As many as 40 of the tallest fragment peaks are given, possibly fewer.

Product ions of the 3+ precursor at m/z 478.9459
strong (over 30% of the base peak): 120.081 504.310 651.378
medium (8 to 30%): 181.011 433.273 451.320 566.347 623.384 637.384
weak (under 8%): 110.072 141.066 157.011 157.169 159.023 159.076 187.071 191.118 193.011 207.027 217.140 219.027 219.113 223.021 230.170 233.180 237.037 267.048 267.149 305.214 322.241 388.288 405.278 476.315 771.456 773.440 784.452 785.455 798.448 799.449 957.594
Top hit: [+304.2071]-QAFFADK[+304.2071] - near certain
Modified residues: a TMTpro tag on the N-terminus and a TMTpro tag on K7; Calculated mass: 1433.8164 Da; Error: -0.4 ppm; Backbone bonds with an ion: 6 of 6; Source protein: Annexin (ANXA6, A0A9F2NVL4); Species: Python bivittatus; Residues the ladder does not order: none
Matched peaks:
120.081 → immonium F
159.076 → internal AD-CO
187.071 → internal AD
191.118 → internal AF-CO
219.113 → internal AF
305.214 → intact tag
405.278 → a1
433.273 → b1
451.320 → y1
476.315 → a2
504.310 → b2
566.347 → y2
623.384 → a3
637.384 → y3
651.378 → b3
784.452 → y4
798.448 → b4

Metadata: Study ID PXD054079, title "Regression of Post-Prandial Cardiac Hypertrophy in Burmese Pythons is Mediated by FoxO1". The sample was prepared from Python bivittatus. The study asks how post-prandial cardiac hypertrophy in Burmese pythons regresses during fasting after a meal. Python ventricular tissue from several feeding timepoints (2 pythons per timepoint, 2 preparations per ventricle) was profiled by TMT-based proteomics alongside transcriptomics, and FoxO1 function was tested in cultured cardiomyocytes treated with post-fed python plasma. Conditions of this sample: material: heart ventricle tissue; mixed: pooled feeding timepoints (TMT multiplex). Enzymatic digestion was performed using trypsin. What were the spectra measured on? Q Exactive HF-X. Fragments with a clear isotope pattern were recalculated as singly charged ions.